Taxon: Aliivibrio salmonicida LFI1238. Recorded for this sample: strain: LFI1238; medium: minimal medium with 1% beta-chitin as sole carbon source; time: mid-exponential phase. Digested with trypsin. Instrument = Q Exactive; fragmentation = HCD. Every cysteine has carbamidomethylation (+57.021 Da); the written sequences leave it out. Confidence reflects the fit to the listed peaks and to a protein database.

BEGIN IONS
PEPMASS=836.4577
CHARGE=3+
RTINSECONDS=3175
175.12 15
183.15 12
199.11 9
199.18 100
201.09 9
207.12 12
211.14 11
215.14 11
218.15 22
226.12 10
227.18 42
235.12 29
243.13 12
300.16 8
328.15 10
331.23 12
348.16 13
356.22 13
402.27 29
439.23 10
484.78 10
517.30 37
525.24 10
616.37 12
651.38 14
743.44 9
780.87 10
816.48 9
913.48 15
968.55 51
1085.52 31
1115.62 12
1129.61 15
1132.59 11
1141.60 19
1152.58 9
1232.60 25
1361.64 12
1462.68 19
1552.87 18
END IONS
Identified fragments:
y2 218.15
y3 331.23
y4 402.27
y5 517.30
y6 616.37
y8 816.48
y11 1129.61
y15 1552.87
b2 227.18
b3 356.22
y21-NH3 2+ 1132.59
a2 199.18
int(EA) 201.09
int(PH-CO) 207.12
int(IE-CO) 215.14
int(PH) 235.12
int(IE) 243.13
int(N(+0.98)AI) 300.16
int(EAF) 348.16
What it could be:
1) IIEAFFPHPVLNPSESLVN(+0.98)AIAK (probable)
Mods: deamidation on N19 | Chemical formula: C118H183N27O33 | Bonds covered: 10 of 22 | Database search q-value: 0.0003 | Measured neutral mass: 2506.351 Da | Residues whose order the peaks leave open: A4-H8, P9-N12, P13-E15, S16-L17, A22-K23